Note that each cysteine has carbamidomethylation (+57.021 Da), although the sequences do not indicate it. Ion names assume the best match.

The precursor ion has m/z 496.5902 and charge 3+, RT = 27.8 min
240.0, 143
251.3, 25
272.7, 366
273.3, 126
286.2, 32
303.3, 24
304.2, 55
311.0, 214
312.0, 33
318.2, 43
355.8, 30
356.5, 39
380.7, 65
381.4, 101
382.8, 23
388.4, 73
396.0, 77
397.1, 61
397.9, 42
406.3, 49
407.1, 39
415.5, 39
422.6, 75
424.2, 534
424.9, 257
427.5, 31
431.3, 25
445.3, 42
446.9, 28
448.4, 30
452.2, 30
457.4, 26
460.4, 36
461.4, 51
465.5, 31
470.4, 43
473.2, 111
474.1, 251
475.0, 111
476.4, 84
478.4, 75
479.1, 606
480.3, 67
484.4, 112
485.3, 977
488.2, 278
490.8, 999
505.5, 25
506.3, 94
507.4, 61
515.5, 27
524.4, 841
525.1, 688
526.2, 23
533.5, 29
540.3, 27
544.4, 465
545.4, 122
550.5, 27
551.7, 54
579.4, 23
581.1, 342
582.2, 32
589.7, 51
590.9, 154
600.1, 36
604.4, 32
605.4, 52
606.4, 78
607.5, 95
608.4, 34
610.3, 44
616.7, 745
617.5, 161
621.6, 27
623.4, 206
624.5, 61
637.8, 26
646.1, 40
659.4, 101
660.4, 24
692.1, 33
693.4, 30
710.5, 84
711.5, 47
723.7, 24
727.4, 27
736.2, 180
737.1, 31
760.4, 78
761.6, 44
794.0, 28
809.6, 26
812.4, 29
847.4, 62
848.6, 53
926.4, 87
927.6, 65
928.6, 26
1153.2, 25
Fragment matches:
y2: 318.2
y4: 544.4
y4++: 272.7
y5: 659.4
y6: 760.4
y7: 847.4
y7++: 424.2
y8++: 474.1
y9++: 524.4
y10++: 581.1
y11++: 616.7
b9++: 473.2
y11-H2O++: 607.5
b2-NH3: 240.0
b6-H2O: 623.4
b9-H2O: 926.4
parent-H2O+++: 490.8
y4 13C: 545.4
b6-H2O 13C: 624.5
y5 13C: 660.4
y6 13C: 761.6
b9-H2O 13C: 927.6
Call: QQALTVSTDPEHR(+6.02)
Confidence in the match: 0.99
Close rivals: none found
Elemental formula: C55[13C]6H100N20O23; Mass error: +1.1 ppm; Source protein: Coatomer subunit beta' (Copb2, O55029); Position in protein: 632-644; Observed mass: 1486.749 Da

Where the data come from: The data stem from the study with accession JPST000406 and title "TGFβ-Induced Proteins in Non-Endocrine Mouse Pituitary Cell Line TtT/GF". The material is from Mus musculus. Recorded for this sample: strain: TtT/GF; material: cultured cells; silac mix: vehicle (light) and TGFβ (heavy); fraction: fraction 9. Protein cleavage by trypsin. Instrument | LTQ Orbitrap. Low-resolution MS/MS; allow 0.5 m/z on fragment masses.